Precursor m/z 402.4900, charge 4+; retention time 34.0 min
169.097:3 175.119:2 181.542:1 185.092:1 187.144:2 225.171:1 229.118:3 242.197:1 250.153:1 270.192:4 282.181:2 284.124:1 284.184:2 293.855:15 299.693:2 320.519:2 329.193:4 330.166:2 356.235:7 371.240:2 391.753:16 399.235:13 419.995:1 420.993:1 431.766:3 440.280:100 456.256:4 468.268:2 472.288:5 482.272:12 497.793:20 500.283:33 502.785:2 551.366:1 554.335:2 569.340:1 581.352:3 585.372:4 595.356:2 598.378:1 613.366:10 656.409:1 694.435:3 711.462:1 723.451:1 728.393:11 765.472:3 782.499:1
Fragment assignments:
175.119,y1 +R
329.193,y3 +PG
598.378,y5 +IR
299.693,y5^2
711.462,y6 +L
356.235,y6^2
782.499,y7 +A
391.753,y7^2
440.280,y8^2 +P
293.855,y8^3
497.793,y9^2 +D
554.335,y10^2 +L
270.192,b2 +RI
399.235,b3 +E
500.283,b4 +T
613.366,b5 +L
728.393,b6 +D
468.268,y4-NH3
581.352,y5-NH3
694.435,y6-NH3
765.472,y7-NH3
431.766,y8-NH3^2
482.272,b4-H2O
595.356,b5-H2O
242.197,a2
371.240,a3
472.288,a4
585.372,a5
169.097,internal PA
229.118,internal LD
282.181,internal PAL
284.124,internal DPA
330.166,internal TLD
551.366,internal PALIR
Hits:
- RIETLDPALIRPGR (confident, 99%)
Formula: C70H123N23O20
Monoisotopic mass: 1605.9315 Da
Error: -0.4 ppm
Share of listed intensity explained: 93%
Bonds covered: 10 of 13
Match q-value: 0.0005
Source protein: 26S proteasome regulatory subunit 4 (PSMC1, P62191)
Residues: 333-346
Organism: Homo sapiens
Precursor neutral mass: 1605.931 Da
Termini: one end was not made by the enzyme
Residues whose order the peaks leave open: R1-I2, I10-R11, P12-G13

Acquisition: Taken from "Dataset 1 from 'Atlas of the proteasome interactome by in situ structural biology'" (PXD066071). Sample from Homo sapiens. Sample conditions: treatment: in situ SDA crosslinking with UV; fraction: SEC fraction 10. The peptides come from proteins digested with trypsin. Acquisition was done on Orbitrap Eclipse.